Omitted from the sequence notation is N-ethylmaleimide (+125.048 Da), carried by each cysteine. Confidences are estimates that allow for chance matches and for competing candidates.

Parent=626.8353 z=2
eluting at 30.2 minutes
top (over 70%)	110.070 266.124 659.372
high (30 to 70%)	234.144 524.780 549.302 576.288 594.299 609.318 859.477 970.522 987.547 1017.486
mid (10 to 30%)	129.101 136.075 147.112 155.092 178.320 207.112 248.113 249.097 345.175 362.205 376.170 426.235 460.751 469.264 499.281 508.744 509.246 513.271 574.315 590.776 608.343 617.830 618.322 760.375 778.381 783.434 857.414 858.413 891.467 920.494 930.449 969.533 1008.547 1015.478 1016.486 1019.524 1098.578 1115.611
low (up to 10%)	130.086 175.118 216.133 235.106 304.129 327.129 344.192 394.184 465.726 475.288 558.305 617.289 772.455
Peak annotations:
y1 +K: 147.112
y2 +S: 234.144
y3 +Q: 362.205
y4 +L: 475.288
y6 +PS: 659.372
y7 +L: 772.455
y8 +S: 859.477
y9 +Q: 987.547
y10 +Q: 1115.611
y10²⁺: 558.305
b2 +HQ: 266.124
b3 +Q: 394.184
b5 +SL: 594.299
b7 +PS: 778.381
b8 +L: 891.467
b9 +Q: 1019.524
y1-H2O: 129.101
y1-NH3: 130.086
y2-H2O: 216.133
y3-H2O: 344.192
y3-NH3: 345.175
y9-H2O: 969.533
y9-NH3: 970.522
y10-NH3: 1098.578
y10-H2O²⁺: 549.302
b2-H2O: 248.113
b2-NH3: 249.097
b3-H2O: 376.170
b5-H2O: 576.288
b7-H2O: 760.375
precursor-H2O²⁺: 617.830
precursor-NH3²⁺: 618.322
internal QSLP: 426.235
immonium H: 110.070
Candidate: HQQSLPSLQSK
Posterior probability: 99%
Modifications: none; Precursor error: -0.9 ppm; Intensity explained: 65%; Cleavages seen: 9 of 10; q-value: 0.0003; Precursor neutral mass: 1251.656 Da; Order not shown by the fragments: P6-S7

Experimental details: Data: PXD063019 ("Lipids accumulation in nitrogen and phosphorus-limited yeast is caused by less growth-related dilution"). Organisms in this study: Yarrowia lipolytica and Rhodotorula toruloides. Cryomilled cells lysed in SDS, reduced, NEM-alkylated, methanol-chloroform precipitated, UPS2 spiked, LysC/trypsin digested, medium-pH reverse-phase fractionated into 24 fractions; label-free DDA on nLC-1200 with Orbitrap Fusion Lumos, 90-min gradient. Conditions of this sample: strain: IFO0880; material: cells; method: label-free data-dependent acquisition, Orbitrap Fusion Lumos. Proteins were digested with trypsin. Method used for fragmentation: HCD.